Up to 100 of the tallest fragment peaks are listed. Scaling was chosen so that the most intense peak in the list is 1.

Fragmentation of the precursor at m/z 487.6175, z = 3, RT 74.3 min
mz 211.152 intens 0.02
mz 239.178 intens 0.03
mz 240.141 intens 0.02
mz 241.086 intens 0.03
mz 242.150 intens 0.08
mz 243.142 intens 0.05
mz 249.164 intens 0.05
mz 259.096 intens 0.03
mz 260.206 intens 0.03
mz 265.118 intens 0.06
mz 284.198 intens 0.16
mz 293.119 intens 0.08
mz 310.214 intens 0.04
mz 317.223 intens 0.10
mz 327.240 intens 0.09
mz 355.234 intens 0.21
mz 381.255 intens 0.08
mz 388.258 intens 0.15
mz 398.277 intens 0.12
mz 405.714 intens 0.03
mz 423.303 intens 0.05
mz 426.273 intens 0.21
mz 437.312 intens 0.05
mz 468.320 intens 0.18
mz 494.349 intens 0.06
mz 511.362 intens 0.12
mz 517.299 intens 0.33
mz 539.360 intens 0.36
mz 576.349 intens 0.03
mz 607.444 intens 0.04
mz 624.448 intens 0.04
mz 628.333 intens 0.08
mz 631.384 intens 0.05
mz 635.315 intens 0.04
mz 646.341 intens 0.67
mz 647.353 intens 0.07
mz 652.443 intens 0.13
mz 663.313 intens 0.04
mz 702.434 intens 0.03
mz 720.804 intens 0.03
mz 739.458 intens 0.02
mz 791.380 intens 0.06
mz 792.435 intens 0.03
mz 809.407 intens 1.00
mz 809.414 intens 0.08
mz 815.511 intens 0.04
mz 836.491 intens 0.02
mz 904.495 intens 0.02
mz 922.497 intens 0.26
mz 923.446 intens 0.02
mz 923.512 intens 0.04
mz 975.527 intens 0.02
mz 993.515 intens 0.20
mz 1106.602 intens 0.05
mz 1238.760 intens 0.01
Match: ALGLIALYEEAGIK
Conf.: secure
Mods: none
Calculated mass: 1459.8286 Da
Precursor error: +1.4 ppm
Observed mass: 1459.831 Da
Residues the ladder does not order: A1-G3, G12-K14
What each peak is: 242.150 (b_3), 259.096 (internal-EE), 284.198 (internal-LGL), 317.223 (y_3), 327.240 (a_4), 355.234 (b_4), 388.258 (y_4), 468.320 (b_5), 511.362 (a_6), 517.299 (y_5), 539.360 (b_6), 624.448 (a_7), 628.333 (y_6-H2O), 646.341 (y_6), 652.443 (b_7), 791.380 (y_7-H2O), 809.407 (y_7), 815.511 (b_8), 904.495 (y_8-H2O), 922.497 (y_8), 975.527 (y_9-H2O), 993.515 (y_9), 1106.602 (y_10)

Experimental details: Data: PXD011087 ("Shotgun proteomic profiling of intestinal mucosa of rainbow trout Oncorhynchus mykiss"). The biological source of the sample is Oncorhynchus mykiss. Rainbow trout were bath-exposed to Yersinia ruckeri biotype 1 (CSF007-82) or biotype 2 (A7959-11), or mock-exposed to sterile broth, and the posterior intestinal mucosa was sampled to profile proteome changes. Pools of three fish form three biological replicates per group; these runs are the information-dependent acquisition runs at 3 days post exposure. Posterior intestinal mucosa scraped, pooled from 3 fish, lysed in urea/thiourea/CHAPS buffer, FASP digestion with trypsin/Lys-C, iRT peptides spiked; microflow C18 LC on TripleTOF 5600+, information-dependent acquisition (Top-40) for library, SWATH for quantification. Experimental condition: material: posterior intestinal mucosa; treatment: mock exposure (sterile tryptic soya broth); time: 3 days post exposure; extract: FASP tryptic digest. The protease used was trypsin. MS instrument: TripleTOF 5600.